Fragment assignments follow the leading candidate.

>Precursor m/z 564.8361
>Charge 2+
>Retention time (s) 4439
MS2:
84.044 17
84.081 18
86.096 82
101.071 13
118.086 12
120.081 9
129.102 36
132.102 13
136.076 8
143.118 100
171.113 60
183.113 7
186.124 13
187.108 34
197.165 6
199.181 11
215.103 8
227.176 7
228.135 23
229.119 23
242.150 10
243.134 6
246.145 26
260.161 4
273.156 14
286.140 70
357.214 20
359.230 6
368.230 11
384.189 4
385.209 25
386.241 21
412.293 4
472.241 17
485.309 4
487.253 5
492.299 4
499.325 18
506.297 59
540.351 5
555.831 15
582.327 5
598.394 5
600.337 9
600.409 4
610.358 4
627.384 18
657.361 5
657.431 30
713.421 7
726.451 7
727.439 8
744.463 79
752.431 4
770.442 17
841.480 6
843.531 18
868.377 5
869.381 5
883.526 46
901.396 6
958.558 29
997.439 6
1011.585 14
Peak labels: 118.086 y_1, 246.145 y_2, 359.230 y_3, 600.409 y_5, 657.431 y_6, 744.463 y_7, 843.531 y_8, 958.558 y_9, 171.113 b_2, 286.140 b_3, 385.209 b_4, 472.241 b_5, 657.361 b_7, 770.442 b_8, 883.526 b_9, 1011.585 b_10, 506.297 b_10 2+, 228.135 y_2-H2O, 229.119 y_2-NH3, 726.451 y_7-H2O, 727.439 y_7-NH3, 752.431 b_8-H2O, 143.118 a_2, 357.214 a_4, 555.831 precursor-H2O 2+, 186.124 int GK, 187.108 int VS, 199.181 int LL-CO, 215.103 int DV, 227.176 int LL, 242.150 int LQ, 273.156 int SGK, 386.241 int SGKL, 412.293 int GKLL, 84.044 immonium Q-NH3, 84.081 immonium K-NH3, 86.096 immonium L/I, 101.071 immonium Q
Assignment: GLDVSGKLLQV
Match confidence: 99%
Next best: -
Modified residues: none
Matched intensity: 82%
Bonds covered: 9 of 10
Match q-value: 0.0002
From protein: Alpha-protein kinase 1 (ALPK1, Q96QP1)
Position in protein: 120-130
Observed mass: 1127.658 Da

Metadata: The sample is from Homo sapiens. Recorded for this sample: run type: fraction series; strain: SK-N-MC expressing HLA-A*02:01; material: cells; health: Ewing sarcoma; treatment: interferon gamma; dose: 100 IU/mL; time: 24 h; extract: HLA class I peptides (bb7.2 immunoprecipitation); fraction: 4. Enzyme: none (no digestion step). Peptides were fragmented with HCD and the spectra were recorded on Orbitrap Fusion.